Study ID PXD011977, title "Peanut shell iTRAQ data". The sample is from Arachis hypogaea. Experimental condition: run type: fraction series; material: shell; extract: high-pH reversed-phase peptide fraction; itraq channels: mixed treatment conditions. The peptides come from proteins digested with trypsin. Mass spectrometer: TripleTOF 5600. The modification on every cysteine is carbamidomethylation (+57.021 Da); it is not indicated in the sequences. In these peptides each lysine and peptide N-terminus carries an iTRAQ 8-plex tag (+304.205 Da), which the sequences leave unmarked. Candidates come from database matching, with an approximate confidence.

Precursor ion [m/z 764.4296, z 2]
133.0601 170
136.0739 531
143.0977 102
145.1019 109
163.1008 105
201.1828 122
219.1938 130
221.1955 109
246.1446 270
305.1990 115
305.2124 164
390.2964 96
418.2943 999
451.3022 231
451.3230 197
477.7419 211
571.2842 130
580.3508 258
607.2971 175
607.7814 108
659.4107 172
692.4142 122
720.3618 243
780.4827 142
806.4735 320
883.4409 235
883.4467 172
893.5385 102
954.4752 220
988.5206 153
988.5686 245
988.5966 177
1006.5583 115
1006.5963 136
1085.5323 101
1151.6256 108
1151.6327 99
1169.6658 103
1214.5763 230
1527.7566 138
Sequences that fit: {"IPSGFISYILN": "99%"}
Formula: C66[13C]7H114N15[15N]O19
Monoisotopic mass: 1526.8651 Da
Precursor mass error: -13.4 ppm
Share of listed intensity explained: 43%
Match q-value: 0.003
Neutral mass: 1526.845 Da
Termini: one end was not made by the enzyme
Annotated peaks: 133.0601 y1, 136.0739 imm(Y), 246.1446 y2, 305.2124 cleaved tag, 390.2964 a1, 418.2943 b1, 659.4107 b4, 806.4735 b5, 988.5686 b7-H2O, 1006.5963 b7, 1151.6327 b8-H2O, 1169.6658 b8